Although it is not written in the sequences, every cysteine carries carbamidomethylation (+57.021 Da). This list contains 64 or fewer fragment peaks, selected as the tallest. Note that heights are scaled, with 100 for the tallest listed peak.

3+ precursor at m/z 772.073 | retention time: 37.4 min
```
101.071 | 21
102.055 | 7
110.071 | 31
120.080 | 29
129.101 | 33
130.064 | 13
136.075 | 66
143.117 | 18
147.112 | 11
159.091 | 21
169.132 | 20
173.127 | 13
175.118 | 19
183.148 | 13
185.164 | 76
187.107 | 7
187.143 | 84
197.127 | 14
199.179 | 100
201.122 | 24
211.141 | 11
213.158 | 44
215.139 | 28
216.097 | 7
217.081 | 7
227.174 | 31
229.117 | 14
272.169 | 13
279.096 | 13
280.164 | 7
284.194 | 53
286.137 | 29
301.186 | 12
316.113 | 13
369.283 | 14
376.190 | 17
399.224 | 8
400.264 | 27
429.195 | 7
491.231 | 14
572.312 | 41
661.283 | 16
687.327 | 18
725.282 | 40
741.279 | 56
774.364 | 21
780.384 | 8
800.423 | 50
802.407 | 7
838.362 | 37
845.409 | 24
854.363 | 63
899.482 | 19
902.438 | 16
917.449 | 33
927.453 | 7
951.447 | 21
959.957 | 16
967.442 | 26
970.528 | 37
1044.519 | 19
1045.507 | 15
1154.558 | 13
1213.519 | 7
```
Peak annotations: 175.118 = y1 +R | 272.169 = y2 +P | 400.264 = y3 +K | 572.312 = y5 +GD | 687.327 = y6 +D | 800.423 = y7 +L | 899.482 = y8 +V | 970.528 = y9 +A | 845.409 = y16^2 | 1044.519 = y20^2 | 227.174 = b2 +II | 284.194 = b3 +G | 199.179 = a2 | 286.137 = int GID | 399.224 = int IGID
Assignment: IIGIDLGTTNSCVAVLDGDKPR - fairly high
Modified residues: only the fixed ones; Elemental formula: C98H168N28O34S; Intensity explained: 31%; Protein's organism: Vibrio cholerae; Observed mass: 2313.197 Da; Stretches of unproven order: I4-L6, G7-V13, G18-D19

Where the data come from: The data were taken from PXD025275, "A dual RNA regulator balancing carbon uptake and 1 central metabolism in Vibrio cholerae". Species: Vibrio cholerae O1 biovar El Tor str. N16961. Recorded for this sample: material: cell lysate immunoprecipitate; genotype: wild type with empty vector control; treatment: anti-FLAG pull-down; medium: LB; time: mid-log phase. The proteins underwent trypsin digestion. Mass spectrometer: Q Exactive Plus. Fragmentation method: HCD.